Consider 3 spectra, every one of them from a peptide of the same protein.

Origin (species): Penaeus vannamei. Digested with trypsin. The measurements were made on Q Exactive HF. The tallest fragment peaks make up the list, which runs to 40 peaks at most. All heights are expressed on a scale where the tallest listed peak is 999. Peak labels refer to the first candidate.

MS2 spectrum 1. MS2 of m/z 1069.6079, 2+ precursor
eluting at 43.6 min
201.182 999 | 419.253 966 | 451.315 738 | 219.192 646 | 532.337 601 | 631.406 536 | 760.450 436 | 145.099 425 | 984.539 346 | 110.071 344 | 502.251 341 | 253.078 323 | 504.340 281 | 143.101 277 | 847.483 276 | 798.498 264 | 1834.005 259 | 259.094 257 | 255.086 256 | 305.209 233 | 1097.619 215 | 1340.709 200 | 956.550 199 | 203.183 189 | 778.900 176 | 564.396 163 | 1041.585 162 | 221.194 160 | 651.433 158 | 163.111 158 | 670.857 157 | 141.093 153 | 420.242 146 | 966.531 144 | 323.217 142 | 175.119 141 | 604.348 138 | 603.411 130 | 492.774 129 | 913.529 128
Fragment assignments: 110.071 [imm H], 305.209 [tag ion], 419.253 [b1], 451.315 [y1], 492.774 [b6(2+)], 504.340 [a2], 532.337 [b2], 564.396 [y2], 603.411 [a3], 604.348 [b8-18(2+)], 631.406 [b3], 651.433 [y3], 670.857 [b9(2+)], 760.450 [b4], 778.900 [b11-18(2+)], 798.498 [y4], 847.483 [b5], 913.529 [y5], 956.550 [a6], 966.531 [b6-18], 984.539 [b6], 1041.585 [y6], 1097.619 [b7], 1340.709 [b9]
Rank 1: (itraq8)-NLVESHIQDFSLK(itraq8)
Chance of being right: 99%

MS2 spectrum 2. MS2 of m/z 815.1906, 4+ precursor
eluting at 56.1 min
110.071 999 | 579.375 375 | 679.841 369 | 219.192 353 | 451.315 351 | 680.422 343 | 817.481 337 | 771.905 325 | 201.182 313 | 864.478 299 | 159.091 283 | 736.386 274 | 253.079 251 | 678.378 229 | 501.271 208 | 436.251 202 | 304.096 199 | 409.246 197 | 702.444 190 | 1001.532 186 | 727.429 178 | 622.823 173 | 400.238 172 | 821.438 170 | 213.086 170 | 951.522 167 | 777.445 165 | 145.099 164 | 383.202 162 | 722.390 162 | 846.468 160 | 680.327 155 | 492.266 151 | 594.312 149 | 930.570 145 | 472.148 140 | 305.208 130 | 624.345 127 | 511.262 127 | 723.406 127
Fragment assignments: 110.071 [imm H], 159.091 [imm W], 400.238 [y5-18(2+)], 409.246 [y5(2+)], 436.251 [b1], 451.315 [y1], 492.266 [b6-18(2+)], 501.271 [b6(2+)], 579.375 [y3], 594.312 [b7(2+)], 622.823 [b8(2+)], 678.378 [b3], 679.841 [b9(2+)], 680.422 [y4], 736.386 [b10(2+)], 771.905 [b11(2+)], 777.445 [b4], 817.481 [y5], 821.438 [b12(2+)], 846.468 [b5-18], 864.478 [b5], 930.570 [y6], 1001.532 [b6]
Rank 1: (itraq8)-MIEVSHWGNIAVEETIDVLHTGAK(itraq8)
Chance of being right: 99%

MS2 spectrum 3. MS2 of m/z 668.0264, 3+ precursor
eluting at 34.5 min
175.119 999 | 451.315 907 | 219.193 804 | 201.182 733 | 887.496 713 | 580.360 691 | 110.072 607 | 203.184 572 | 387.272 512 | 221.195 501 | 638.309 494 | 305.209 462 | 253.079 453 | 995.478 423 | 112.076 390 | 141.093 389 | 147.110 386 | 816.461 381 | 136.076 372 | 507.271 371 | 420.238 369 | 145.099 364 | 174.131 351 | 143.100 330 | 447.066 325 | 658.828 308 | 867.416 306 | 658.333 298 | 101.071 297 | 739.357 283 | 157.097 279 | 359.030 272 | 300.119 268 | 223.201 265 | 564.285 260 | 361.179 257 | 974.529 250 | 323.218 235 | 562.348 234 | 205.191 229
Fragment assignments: 101.071 [imm Q], 305.209 [tag ion], 420.238 [b1], 451.315 [y1], 507.271 [b2], 562.348 [y2-18], 580.360 [y2], 638.309 [b3], 739.357 [b4], 867.416 [b5], 995.478 [b6]
Rank 1: (itraq8)-DSMTQQLTNVEK(itraq8)
Chance of being right: 99%

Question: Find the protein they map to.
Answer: Dolichyl-diphosphooligosaccharide--protein glycosyltransferase subunit 1 (C7M84_024980, A0A3R7MHH3).

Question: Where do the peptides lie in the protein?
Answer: MIEVSHWGNIAVEETIDVLHTGAK (226-249), NLVESHIQDFSLK (407-419), DSMTQQLTNVEK (552-563).

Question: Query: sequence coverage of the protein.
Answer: They account for 49 of the protein's 599 residues (8%).